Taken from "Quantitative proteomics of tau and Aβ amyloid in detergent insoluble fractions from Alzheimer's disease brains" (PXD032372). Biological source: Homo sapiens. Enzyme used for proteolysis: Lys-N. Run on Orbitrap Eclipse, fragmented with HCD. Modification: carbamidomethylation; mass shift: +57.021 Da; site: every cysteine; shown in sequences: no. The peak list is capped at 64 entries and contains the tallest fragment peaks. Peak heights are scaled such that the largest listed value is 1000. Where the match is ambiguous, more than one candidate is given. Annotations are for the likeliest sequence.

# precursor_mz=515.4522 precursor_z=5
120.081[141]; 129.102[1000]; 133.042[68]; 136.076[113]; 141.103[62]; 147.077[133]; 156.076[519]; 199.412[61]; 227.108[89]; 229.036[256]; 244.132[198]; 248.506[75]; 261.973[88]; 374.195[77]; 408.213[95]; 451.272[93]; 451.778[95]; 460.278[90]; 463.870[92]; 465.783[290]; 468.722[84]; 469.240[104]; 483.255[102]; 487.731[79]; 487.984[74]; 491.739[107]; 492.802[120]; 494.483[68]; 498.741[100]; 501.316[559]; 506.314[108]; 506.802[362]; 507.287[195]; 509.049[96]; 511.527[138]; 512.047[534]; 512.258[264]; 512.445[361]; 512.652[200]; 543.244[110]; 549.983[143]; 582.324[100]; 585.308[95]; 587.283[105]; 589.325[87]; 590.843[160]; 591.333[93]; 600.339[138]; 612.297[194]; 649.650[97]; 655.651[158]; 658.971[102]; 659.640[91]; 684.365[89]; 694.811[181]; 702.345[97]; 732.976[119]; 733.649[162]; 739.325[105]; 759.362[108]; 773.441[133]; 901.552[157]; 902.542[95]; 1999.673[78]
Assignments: 156.076: y(1); 469.240: y(4); 582.324: y(5); 468.722: y(8)(2+); 694.811: y(12)(2+); 702.345: b(6); 408.213: b(7)(2+); 512.047: parent-17(5+); 133.042: immonium C(cam)
Proposed peptide: KARDACIIEKGEEHCGHLIEAH, 0.90
Mods: only the fixed ones
Chemical formula: C107H173N35O35S2
Calculated monoisotopic mass: 2572.2275 Da
Precursor error: -1.1 ppm
Intensity explained: 17%
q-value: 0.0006
From protein: Cytochrome c oxidase copper chaperone (COX17, Q14061)
Observed mass: 2572.225 Da